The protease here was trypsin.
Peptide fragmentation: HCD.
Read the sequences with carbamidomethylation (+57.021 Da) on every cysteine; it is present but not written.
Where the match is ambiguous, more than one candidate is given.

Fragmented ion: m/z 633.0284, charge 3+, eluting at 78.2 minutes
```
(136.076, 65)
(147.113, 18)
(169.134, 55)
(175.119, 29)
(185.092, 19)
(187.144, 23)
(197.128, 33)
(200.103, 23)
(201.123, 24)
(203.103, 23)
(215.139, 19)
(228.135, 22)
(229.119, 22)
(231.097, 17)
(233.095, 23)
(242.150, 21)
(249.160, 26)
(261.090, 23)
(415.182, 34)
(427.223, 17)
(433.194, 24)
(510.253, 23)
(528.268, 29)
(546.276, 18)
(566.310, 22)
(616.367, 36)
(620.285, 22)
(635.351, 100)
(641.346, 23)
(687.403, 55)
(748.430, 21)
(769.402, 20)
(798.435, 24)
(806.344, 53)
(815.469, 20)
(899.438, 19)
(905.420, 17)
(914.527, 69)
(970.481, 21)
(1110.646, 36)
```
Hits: {"TTETILQPVVQAGLDALK": "almost certain, 99%"}
Mods: none | Formula: C84H145N21O28 | Calculated monoisotopic mass: 1896.0568 Da | Bonds covered: 9 of 17 | Observed mass: 1896.063 Da
Marked peaks: 147.113 = y1, 616.367 = y6, 687.403 = y7, 815.469 = y8, 914.527 = y9, 1110.646 = y11, 203.103 = b2, 433.194 = b4, 546.276 = b5, 798.435 = y8-17, 185.092 = b2-18, 415.182 = b4-18, 528.268 = b5-18, 641.346 = b6-18, 769.402 = b7-18, 242.150 = AGL internal